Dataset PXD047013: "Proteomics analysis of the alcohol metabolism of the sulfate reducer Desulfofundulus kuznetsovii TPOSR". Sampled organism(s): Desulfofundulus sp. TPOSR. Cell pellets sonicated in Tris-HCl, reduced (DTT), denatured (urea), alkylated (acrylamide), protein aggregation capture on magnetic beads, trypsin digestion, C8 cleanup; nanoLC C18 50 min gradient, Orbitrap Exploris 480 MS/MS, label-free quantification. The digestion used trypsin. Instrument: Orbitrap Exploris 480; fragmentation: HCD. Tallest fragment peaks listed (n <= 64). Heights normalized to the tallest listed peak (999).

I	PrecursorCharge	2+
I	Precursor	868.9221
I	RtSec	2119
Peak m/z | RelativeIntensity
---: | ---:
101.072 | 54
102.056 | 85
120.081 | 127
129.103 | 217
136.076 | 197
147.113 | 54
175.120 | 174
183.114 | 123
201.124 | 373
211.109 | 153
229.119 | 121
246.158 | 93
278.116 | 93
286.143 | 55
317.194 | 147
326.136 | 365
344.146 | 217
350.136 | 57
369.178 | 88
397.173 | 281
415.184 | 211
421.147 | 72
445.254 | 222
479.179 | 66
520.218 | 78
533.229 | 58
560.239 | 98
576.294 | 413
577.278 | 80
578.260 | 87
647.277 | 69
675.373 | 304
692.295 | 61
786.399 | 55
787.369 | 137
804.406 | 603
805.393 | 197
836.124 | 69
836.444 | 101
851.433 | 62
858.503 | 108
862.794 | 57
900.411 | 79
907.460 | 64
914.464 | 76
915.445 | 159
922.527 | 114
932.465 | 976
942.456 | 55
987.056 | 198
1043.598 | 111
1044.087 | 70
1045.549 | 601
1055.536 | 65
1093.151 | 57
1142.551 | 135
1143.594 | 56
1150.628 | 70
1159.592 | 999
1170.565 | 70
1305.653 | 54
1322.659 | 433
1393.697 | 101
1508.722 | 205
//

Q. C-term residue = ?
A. The residue is arginine (R).

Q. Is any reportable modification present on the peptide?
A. No.

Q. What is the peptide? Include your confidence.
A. EVDAYNLQEVMQAAR [0.99]

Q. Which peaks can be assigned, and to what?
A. {"imm(Q)": 101.072, "a1": 102.056, "imm(Y)": 136.076, "y1": 175.120, "a2": 201.124, "b2-18": 211.109, "b2": 229.119, "y2": 246.158, "int(YN)": 278.116, "int(VDA)": 286.143, "y3": 317.194, "b3-18": 326.136, "b3": 344.146, "int(DAY)": 350.136, "b4-18": 397.173, "b4": 415.184, "y4": 445.254, "b5-18": 560.239, "y5": 576.294, "b6": 692.295, "y7-18": 786.399, "b7-18": 787.369, "y7": 804.406, "y8-17": 915.445, "y8": 932.465, "y9": 1045.549, "y10": 1159.592, "y11": 1322.659, "y12": 1393.697, "y13": 1508.722}

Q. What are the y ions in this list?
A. y1, y2, y3, y4, y5, y7, y8, y9, y10, y11, y12 and y13.

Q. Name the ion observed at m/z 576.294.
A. The peak at m/z 576.294 is assigned to y5, which represents the last 5 residues (MQAAR), charge 1+.

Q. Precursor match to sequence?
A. The error is +5.6 ppm relative to the theoretical m/z of 868.9172.